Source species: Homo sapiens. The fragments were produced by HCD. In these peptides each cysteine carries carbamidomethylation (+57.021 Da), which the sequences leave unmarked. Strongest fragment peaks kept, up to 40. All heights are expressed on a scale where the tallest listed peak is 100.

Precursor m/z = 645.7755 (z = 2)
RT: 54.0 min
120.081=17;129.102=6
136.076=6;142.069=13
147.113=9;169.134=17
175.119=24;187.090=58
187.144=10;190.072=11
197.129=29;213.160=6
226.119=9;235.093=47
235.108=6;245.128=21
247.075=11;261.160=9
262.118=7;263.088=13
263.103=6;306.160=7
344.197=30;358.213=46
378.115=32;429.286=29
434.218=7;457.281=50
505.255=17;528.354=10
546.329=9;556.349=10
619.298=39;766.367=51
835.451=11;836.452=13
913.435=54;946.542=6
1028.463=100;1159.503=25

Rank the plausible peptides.
MMDFFNAQMR
Match confidence: near certain

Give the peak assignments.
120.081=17 [immonium F];129.102=6 [n/a]
136.076=6 [n/a];142.069=13 [n/a]
147.113=9 [n/a];169.134=17 [n/a]
175.119=24 [y1];187.090=58 [n/a]
187.144=10 [n/a];190.072=11 [n/a]
197.129=29 [n/a];213.160=6 [n/a]
226.119=9 [n/a];235.093=47 [a2]
235.108=6 [int. DF-CO];245.128=21 [n/a]
247.075=11 [int. MD];261.160=9 [n/a]
262.118=7 [int. FN];263.088=13 [b2]
263.103=6 [int. DF];306.160=7 [y2]
344.197=30 [n/a];358.213=46 [n/a]
378.115=32 [b3];429.286=29 [n/a]
434.218=7 [y3];457.281=50 [n/a]
505.255=17 [y4];528.354=10 [n/a]
546.329=9 [n/a];556.349=10 [n/a]
619.298=39 [y5];766.367=51 [y6]
835.451=11 [n/a];836.452=13 [n/a]
913.435=54 [y7];946.542=6 [n/a]
1028.463=100 [y8];1159.503=25 [y9]

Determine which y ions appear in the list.
y1, y2, y3, y4, y5, y6, y7, y8 and y9.

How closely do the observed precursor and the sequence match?
Error +0.7 ppm vs. calculated m/z 645.7750.

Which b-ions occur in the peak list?
b2 and b3.